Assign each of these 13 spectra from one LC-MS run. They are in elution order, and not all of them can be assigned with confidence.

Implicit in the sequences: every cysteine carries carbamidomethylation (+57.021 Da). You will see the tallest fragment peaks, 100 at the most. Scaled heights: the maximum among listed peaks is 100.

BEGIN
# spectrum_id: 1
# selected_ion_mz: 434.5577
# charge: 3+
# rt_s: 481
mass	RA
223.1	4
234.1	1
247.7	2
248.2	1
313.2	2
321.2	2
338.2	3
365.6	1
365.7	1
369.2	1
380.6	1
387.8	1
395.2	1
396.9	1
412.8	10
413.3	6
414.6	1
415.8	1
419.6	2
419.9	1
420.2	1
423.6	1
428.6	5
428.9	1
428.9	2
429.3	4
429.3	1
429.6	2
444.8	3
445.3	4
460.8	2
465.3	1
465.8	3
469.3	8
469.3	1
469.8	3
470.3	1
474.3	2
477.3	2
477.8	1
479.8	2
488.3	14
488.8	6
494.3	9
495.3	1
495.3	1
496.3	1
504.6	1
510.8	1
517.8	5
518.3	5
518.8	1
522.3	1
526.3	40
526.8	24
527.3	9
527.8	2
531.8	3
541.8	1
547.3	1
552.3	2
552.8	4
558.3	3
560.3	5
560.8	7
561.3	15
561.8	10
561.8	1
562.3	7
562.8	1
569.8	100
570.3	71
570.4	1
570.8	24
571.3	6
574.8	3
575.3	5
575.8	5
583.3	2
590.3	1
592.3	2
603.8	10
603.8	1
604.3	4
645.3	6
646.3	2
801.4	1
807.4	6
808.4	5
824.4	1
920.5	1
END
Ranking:
#1 YSNISKDRRY 99%
Error: -0.9 ppm
Identified fragments:
ion	m/z
a2	223.1
y2	338.2
y6²⁺	412.8
y7²⁺	469.3
y3	494.3
y3 isotope	495.3
y8²⁺	526.3
y9²⁺	569.8

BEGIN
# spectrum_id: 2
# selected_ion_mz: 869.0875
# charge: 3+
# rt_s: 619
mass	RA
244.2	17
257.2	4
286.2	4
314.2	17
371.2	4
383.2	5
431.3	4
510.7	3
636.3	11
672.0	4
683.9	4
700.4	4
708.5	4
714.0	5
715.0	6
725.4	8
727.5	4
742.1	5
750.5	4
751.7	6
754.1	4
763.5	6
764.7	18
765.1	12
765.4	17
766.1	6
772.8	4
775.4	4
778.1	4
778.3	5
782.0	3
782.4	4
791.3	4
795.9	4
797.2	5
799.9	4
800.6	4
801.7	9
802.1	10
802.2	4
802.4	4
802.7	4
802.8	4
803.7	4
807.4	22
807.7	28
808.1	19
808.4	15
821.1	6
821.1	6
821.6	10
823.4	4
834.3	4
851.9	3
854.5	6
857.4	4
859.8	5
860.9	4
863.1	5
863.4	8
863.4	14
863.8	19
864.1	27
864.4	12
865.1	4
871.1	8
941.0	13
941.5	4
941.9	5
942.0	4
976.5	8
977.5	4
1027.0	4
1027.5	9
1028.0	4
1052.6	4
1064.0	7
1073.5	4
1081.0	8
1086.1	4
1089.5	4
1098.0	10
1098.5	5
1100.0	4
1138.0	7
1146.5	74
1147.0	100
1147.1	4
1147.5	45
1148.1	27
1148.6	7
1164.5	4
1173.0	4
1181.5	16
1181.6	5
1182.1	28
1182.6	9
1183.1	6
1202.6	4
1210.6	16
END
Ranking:
#1 GQQPAATAPTRPQDGNKPTETSQPQ 90%
Error: -4.7 ppm
Species: Homo sapiens
Identified fragments:
ion	m/z
y2	244.2
a3	286.2
b3	314.2
b7-H2O	636.3
b8	725.4
y22³⁺	764.7
y23³⁺	807.7
prec-H2O³⁺	863.4
y17²⁺	941.0
y19²⁺	1027.5
y21²⁺	1098.0
y22²⁺	1147.0
b23²⁺	1182.1
y23²⁺	1210.6

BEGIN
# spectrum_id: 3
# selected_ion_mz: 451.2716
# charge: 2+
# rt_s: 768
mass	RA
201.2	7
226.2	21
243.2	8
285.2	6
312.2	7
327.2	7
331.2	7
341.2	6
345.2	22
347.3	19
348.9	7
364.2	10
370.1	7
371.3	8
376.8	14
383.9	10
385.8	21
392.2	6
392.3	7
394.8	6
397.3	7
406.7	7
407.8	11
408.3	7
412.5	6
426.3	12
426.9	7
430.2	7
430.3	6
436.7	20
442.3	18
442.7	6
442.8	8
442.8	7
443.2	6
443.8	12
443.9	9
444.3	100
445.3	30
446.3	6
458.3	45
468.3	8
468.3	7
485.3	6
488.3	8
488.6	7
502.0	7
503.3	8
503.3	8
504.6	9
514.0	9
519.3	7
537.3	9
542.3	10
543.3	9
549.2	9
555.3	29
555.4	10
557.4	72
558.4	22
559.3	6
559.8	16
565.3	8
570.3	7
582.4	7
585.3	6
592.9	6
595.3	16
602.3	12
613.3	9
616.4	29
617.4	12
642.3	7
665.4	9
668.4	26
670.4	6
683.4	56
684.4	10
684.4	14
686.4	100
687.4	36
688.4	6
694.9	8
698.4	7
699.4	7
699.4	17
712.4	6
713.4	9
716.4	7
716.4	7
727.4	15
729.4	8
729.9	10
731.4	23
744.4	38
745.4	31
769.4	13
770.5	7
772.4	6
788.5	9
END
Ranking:
#1 SKELPKSL 99%
Error: +0.7 ppm
Species: Homo sapiens
Identified fragments:
ion	m/z
y2-H2O	201.2
b3-H2O	327.2
b3	345.2
y3	347.3
y7²⁺	407.8
y4-H2O	426.3
a4	430.3
prec-H2O²⁺	442.3
y4	444.3
y4 isotope	445.3
b4	458.3
b5-H2O	537.3
b5	555.3
y5	557.4
y5 isotope	558.4
b6-H2O	665.4
y6-H2O	668.4
b6	683.4
b6 isotope	684.4
y6	686.4
y6 isotope	687.4

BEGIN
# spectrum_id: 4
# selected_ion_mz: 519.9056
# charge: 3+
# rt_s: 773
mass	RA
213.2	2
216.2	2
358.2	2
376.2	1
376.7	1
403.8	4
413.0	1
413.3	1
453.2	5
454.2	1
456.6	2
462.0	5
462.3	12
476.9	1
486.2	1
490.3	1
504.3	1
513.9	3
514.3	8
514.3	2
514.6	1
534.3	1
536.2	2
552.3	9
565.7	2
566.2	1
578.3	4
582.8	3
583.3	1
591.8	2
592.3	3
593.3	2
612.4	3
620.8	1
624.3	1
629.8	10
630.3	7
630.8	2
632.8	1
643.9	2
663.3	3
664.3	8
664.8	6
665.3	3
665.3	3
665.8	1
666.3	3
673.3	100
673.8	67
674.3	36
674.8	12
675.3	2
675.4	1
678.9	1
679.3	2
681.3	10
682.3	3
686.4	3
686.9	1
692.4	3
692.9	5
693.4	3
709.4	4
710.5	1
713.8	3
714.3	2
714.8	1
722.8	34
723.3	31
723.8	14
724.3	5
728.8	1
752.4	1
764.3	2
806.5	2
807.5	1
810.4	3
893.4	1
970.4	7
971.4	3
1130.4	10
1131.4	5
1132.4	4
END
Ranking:
#1 LVSKCCEEVRDY 99%
Error: -0.9 ppm
Species: Homo sapiens
Identified fragments:
ion	m/z
y3	453.2
y3 isotope	454.2
prec-H2O³⁺	514.3
y4	552.3
y8²⁺	565.7
y9²⁺	629.8
y5-H2O	663.3
y10²⁺	673.3
y5	681.3
y5 isotope	682.3
y11-H2O²⁺	713.8
y11²⁺	722.8
y6	810.4
y7	970.4
y7 isotope	971.4
y8	1130.4
y8 isotope	1131.4

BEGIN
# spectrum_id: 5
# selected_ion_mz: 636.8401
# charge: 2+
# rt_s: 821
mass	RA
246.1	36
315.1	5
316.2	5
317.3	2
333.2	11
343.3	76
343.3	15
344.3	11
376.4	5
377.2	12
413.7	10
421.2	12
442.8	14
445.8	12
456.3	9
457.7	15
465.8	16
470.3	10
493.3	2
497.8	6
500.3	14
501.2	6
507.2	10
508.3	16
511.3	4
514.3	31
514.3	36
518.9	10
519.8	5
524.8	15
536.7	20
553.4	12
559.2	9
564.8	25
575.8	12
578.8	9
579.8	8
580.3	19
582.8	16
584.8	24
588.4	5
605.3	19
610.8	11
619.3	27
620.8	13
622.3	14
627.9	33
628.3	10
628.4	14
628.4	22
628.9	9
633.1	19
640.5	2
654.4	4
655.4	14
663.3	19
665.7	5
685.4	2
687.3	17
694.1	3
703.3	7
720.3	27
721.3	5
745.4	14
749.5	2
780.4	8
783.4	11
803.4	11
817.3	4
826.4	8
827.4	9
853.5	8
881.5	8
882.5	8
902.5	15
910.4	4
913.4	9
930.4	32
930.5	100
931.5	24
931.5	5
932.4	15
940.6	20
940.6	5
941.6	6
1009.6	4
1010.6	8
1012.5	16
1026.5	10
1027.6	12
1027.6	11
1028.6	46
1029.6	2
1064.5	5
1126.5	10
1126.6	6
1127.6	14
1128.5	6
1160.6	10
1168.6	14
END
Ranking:
#1 NMSSSRGPLPVK 99%
Error: +0.0 ppm
Identified fragments:
ion	m/z
b2 or y2	246.1
b3-H2O	315.1
b3-NH3	316.2
b3	333.2
y3	343.3
y4	456.3
b5	507.2
y10²⁺ or b10²⁺	514.3
y5	553.4
prec-H2O²⁺	627.9
b6	663.3
b7-NH3	703.3
b7	720.3
b7 isotope	721.3
y7-NH3	749.5
b8	817.3
y8	853.5
b9-NH3	913.4
b9	930.5
b9 isotope	931.5
y9	940.6
y10-NH3 or b10-NH3	1010.6
y10	1027.6
b11	1126.5

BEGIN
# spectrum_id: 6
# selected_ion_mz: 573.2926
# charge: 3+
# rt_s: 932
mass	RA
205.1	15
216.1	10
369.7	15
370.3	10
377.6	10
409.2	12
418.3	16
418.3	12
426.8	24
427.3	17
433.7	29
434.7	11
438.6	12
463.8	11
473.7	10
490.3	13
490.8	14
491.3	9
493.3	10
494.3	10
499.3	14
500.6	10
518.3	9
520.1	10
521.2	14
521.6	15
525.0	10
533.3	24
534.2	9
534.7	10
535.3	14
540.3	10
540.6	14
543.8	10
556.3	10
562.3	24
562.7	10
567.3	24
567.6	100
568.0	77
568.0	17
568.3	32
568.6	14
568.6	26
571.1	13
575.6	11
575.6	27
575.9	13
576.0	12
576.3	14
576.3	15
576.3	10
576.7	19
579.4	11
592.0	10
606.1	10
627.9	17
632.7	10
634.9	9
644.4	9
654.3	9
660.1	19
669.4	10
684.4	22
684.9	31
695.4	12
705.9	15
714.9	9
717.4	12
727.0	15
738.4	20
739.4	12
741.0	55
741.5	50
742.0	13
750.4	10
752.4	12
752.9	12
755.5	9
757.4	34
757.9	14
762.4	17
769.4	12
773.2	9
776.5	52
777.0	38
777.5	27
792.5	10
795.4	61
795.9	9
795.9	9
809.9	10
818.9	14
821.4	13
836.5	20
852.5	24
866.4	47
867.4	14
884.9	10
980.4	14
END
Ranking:
#1 KPRQIDNPDYKGTW 99%
Error: -1.4 ppm
Species: Homo sapiens
Identified fragments:
ion	m/z
y1	205.1
b7²⁺	426.8
y7²⁺	433.7
y8²⁺	490.8
prec-H2O³⁺	567.6
y5	654.3
b6	738.4
b6 isotope	739.4
b13²⁺	757.4
y6	769.4
y13²⁺	795.4
b7	852.5
y7	866.4
y7 isotope	867.4
y8	980.4

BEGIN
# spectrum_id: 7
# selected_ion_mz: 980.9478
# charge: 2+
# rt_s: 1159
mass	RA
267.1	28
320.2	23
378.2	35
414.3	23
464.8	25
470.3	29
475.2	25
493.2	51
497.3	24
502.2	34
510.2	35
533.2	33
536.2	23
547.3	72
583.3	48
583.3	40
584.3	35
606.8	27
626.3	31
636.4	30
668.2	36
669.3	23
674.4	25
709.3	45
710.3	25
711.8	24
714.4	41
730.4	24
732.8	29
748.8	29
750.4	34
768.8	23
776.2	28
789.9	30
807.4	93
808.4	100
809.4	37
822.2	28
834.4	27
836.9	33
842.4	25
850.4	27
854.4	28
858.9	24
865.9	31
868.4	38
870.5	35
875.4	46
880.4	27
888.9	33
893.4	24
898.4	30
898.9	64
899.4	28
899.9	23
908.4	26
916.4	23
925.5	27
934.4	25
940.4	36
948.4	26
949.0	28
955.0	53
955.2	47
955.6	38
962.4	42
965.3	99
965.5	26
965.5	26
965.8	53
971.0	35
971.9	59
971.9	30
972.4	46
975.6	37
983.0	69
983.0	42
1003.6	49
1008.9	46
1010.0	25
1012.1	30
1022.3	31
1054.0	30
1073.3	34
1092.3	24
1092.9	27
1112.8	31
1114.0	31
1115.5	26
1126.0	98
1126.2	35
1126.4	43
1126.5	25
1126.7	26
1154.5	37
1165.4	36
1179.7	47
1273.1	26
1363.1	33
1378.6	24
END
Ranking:
#1 TRPDLPSGDSQPSLDQTM[Oxidation] 90%
Error: -1.7 ppm
Species: Homo sapiens
Identified fragments:
ion	m/z
y2	267.1
b4	470.3
y4	510.2
b5	583.3
b7-NH3	750.4
y7	807.4
prec-H2O²⁺	971.9
y9	1022.3
b11	1154.5
y13	1378.6

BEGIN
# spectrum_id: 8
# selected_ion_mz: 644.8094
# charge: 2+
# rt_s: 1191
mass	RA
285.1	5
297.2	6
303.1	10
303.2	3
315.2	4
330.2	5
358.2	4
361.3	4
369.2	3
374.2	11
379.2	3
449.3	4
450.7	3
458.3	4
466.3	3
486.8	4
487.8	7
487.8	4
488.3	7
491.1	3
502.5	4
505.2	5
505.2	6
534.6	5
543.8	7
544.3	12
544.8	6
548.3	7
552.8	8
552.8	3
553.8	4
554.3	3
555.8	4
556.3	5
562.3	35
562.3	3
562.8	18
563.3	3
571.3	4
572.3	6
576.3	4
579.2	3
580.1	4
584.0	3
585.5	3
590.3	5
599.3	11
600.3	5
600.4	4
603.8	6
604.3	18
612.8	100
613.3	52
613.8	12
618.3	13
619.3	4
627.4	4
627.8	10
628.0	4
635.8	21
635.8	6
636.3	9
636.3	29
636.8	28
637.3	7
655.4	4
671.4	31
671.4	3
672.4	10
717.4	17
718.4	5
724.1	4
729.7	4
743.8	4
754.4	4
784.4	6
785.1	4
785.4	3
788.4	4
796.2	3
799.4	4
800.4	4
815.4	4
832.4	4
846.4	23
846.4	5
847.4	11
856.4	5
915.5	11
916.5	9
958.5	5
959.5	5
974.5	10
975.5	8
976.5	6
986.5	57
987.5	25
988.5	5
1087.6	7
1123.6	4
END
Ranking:
#1 SNRVVDLMAHM[Oxidation] 95%
Error: -1.7 ppm
Species: Homo sapiens
Identified fragments:
ion	m/z
y2-H2O	285.1
y2	303.1
a3	330.2
b3	358.2
y3	374.2
y4	505.2
y9²⁺	544.3
b5	556.3
b10²⁺	562.3
y5	618.3
y5 isotope	619.3
prec-H2O²⁺	635.8
b6	671.4
b7	784.4
y7	832.4
b8	915.5
b9	986.5
b9 isotope	987.5
y9	1087.6
b10	1123.6

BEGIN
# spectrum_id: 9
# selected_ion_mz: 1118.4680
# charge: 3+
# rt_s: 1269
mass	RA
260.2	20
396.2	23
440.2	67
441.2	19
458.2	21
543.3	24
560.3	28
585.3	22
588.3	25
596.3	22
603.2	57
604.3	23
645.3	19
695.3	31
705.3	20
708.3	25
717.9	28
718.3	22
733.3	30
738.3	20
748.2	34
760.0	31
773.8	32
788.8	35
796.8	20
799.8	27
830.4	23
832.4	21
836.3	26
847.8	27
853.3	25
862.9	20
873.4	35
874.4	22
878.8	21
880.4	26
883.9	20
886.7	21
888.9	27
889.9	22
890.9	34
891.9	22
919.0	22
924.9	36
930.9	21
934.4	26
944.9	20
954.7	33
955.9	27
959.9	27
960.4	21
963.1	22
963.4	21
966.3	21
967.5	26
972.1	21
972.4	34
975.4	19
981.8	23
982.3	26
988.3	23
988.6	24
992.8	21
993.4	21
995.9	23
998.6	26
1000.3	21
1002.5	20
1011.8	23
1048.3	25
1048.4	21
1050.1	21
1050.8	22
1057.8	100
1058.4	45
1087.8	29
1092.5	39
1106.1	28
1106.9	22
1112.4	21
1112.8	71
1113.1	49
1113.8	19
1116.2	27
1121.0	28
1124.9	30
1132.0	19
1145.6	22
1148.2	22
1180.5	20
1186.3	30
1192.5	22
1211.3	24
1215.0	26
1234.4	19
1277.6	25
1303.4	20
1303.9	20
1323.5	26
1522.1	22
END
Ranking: unknown

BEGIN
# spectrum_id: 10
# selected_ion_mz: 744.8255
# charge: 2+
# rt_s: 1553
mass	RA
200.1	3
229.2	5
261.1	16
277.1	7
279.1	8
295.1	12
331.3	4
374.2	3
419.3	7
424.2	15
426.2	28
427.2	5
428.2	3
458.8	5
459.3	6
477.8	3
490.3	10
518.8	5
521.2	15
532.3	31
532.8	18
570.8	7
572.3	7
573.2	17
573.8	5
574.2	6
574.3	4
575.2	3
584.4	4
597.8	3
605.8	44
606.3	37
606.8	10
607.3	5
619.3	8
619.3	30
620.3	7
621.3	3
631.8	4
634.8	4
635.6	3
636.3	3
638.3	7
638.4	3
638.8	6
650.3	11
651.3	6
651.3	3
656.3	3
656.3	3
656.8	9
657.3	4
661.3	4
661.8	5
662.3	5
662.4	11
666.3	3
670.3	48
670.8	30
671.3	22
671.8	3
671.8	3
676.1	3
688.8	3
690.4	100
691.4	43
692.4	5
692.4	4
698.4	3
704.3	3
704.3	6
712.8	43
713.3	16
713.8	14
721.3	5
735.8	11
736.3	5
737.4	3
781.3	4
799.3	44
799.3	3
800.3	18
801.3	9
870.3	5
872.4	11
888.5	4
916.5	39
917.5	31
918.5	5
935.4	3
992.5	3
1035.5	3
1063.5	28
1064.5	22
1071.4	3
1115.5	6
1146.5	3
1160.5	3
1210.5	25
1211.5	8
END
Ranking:
#1 APIHAEAPEFM[Oxidation]EM 99%
Error: -4.1 ppm
Species: Homo sapiens
Identified fragments:
ion	m/z
y2-H2O	261.1
y2	279.1
b4	419.3
y3	426.2
y3 isotope	427.2
b5	490.3
b10²⁺	532.3
y4	573.2
b11²⁺	605.8
b6	619.3
b6 isotope	620.3
a7	662.4
b12²⁺	670.3
b7	690.4
b7 isotope	691.4
prec-H2O²⁺	735.8
y6-H2O	781.3
y6	799.3
y7	870.3
a9	888.5
b9	916.5
a10	1035.5
b10	1063.5
b10 isotope	1064.5
b11	1210.5
b11 isotope	1211.5

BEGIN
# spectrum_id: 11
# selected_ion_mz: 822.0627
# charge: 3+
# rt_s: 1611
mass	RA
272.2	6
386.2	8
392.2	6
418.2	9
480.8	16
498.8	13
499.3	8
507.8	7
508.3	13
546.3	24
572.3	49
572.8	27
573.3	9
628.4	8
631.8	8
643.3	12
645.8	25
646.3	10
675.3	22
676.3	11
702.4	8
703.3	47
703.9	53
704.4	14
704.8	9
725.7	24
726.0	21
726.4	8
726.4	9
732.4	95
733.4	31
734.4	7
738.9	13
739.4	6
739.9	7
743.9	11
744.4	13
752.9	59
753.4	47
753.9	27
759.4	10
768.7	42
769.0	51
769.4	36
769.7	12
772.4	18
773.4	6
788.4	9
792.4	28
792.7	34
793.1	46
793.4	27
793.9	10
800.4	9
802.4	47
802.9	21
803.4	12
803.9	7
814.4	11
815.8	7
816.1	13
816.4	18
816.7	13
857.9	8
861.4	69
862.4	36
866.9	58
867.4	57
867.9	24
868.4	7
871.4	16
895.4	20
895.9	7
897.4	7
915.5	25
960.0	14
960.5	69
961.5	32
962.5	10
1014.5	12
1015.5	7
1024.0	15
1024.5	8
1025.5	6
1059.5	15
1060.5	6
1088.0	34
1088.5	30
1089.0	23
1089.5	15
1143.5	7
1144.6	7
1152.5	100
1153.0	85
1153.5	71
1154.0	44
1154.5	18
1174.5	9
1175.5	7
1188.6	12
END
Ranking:
#1 LRSVGDGETVEFDVVEGEKGAEAA 99%
Error: -4.2 ppm
Identified fragments:
ion	m/z
y3-H2O	272.2
y5	418.2
y10²⁺	480.8
b10²⁺	507.8
y6	546.3
b11²⁺	572.3
b6	628.4
b12²⁺	645.8
y7	675.3
y7 isotope	676.3
b13²⁺	703.3
y14²⁺ or b21³⁺	725.7
y8	732.4
y8 isotope	733.4
b14²⁺	752.9
b22³⁺	769.0
b23³⁺	792.7
b15²⁺	802.4
b8	814.4
prec-H2O³⁺	816.4
y9	861.4
y9 isotope	862.4
b16²⁺	866.9
b17²⁺	895.4
b9-H2O	897.4
b9	915.5
b18²⁺	960.0
y10	960.5
y10 isotope	961.5
b10	1014.5
b10 isotope	1015.5
b19²⁺	1024.0
y11	1059.5
y11 isotope	1060.5
b21²⁺	1088.0
b11	1143.5
b22²⁺	1152.5
y12	1174.5
y12 isotope	1175.5
b23²⁺	1188.6

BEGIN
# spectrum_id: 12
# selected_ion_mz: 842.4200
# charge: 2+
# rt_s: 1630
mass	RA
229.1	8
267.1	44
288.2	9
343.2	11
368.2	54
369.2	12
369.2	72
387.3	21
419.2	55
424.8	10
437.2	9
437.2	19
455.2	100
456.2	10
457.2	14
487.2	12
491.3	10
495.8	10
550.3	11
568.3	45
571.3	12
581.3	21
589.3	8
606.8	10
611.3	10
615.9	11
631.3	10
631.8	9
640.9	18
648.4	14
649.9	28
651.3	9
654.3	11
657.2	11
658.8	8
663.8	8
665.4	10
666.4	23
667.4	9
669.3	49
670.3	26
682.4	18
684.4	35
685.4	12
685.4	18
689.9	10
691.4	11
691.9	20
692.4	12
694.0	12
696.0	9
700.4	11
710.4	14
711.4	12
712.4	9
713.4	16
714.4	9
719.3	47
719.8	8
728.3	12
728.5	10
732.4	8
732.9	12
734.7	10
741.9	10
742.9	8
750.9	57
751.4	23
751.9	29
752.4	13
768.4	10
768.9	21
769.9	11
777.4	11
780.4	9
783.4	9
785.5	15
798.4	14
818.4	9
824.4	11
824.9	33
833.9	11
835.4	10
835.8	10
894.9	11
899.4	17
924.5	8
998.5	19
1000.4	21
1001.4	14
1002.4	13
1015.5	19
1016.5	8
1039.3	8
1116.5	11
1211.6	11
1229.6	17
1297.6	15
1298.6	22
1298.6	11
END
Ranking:
#1 IATTPSITTETISTTM[Oxidation] 99%
Error: -1.8 ppm
Species: Homo sapiens
Identified fragments:
ion	m/z
y2	267.1
y3	368.2
b4-H2O	369.2
b4	387.3
y4-H2O	437.2
y4	455.2
y4 isotope	456.2
y5-H2O	550.3
y5	568.3
b6	571.3
y6-H2O	651.3
b7-H2O	666.4
b7-H2O isotope	667.4
y6	669.3
y6 isotope	670.3
b7	684.4
b7 isotope	685.4
y7-H2O	780.4
b8	785.5
y7	798.4
y8	899.4
y9	1000.4
y9 isotope	1001.4
b10	1015.5
b10 isotope	1016.5
b11	1116.5
b12	1229.6
y12	1297.6

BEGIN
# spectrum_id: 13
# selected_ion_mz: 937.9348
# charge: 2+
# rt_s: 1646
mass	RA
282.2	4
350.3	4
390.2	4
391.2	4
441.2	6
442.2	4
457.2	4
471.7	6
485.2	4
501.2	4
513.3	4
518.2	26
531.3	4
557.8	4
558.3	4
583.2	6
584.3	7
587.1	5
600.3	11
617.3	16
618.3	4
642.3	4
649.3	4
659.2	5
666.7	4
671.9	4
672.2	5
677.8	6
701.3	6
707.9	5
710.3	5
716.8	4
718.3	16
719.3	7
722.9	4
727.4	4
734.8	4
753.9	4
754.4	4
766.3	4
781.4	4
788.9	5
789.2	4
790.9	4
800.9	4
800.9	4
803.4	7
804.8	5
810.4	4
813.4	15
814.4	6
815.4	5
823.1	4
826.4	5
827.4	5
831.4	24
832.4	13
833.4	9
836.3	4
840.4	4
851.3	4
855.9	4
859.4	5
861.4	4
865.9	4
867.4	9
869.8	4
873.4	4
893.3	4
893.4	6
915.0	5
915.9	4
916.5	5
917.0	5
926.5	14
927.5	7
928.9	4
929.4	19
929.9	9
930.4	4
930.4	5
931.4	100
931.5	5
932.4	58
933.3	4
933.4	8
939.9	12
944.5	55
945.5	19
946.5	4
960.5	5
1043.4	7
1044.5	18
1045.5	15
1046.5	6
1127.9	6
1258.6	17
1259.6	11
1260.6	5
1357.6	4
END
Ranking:
#1 GSNMQVTLIPTHDSEVM[Oxidation] 99%
Error: +0.0 ppm
Species: Homo sapiens
Identified fragments:
ion	m/z
b4	390.2
b5-NH3	501.2
b5	518.2
b6-NH3	600.3
b6	617.3
b6 isotope	618.3
b7-NH3	701.3
b7	718.3
b7 isotope	719.3
a8	803.4
b8-H2O	813.4
b8	831.4
b8 isotope	832.4
a9	916.5
b9-H2O	926.5
y8	931.4
b9	944.5
b9 isotope	945.5
y9	1044.5
y9 isotope	1045.5
y11	1258.6
y11 isotope	1259.6
y12	1357.6

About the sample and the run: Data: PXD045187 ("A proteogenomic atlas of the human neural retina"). Sample source (organism): Homo sapiens. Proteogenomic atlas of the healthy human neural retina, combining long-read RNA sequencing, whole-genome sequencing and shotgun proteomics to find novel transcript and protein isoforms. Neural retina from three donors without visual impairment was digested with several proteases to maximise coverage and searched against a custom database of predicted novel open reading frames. Experimental condition: material: neural retina; clinical group: healthy (no visual impairment). Protease for the digest: chymotrypsin. The instrument used was timsTOF Pro 2. MS2 resolution: low (0.5 m/z tolerance).